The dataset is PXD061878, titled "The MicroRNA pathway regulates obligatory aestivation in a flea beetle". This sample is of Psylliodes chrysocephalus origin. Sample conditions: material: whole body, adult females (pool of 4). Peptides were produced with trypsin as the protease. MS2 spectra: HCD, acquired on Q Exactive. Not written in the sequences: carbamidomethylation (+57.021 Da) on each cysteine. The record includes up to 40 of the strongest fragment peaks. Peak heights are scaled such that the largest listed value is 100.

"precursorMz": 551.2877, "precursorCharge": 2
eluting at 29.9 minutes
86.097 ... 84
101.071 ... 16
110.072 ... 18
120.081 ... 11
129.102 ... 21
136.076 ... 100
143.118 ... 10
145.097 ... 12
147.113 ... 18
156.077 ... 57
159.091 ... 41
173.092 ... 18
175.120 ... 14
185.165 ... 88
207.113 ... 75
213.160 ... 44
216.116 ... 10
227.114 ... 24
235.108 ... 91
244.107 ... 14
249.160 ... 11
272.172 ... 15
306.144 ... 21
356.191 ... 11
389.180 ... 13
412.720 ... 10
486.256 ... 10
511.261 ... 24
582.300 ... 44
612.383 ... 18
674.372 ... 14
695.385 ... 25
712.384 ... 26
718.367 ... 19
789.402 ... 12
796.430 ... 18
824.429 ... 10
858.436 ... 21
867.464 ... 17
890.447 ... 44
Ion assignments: 86.097: L/I immonium, 110.072: H immonium, 136.076: Y immonium, 145.097: int. AT-CO, 156.077: y1, 173.092: int. AT, 207.113: a2, 227.114: y2, 235.108: b2, 306.144: b3, 356.191: int. LAGN, 389.180: b4-H2O, 511.261: y5, 582.300: y6, 695.385: y7, 796.430: y8, 858.436: b9-NH3, 867.464: y9
Proposed peptide: YAATLAGNLAH
Chance of being right: 0.99
Also possible: none found
Mods: none | Calculated mass: 1100.5615 Da | Error: -0.6 ppm | Share of listed intensity explained: 59% | From protein: VWFA domain-containing protein (PSYICH_LOCUS4565, A0A9P0CR17) | Taxon: Psylliodes chrysocephalus | Observed mass: 1100.561 Da | Specificity: one end was not made by the enzyme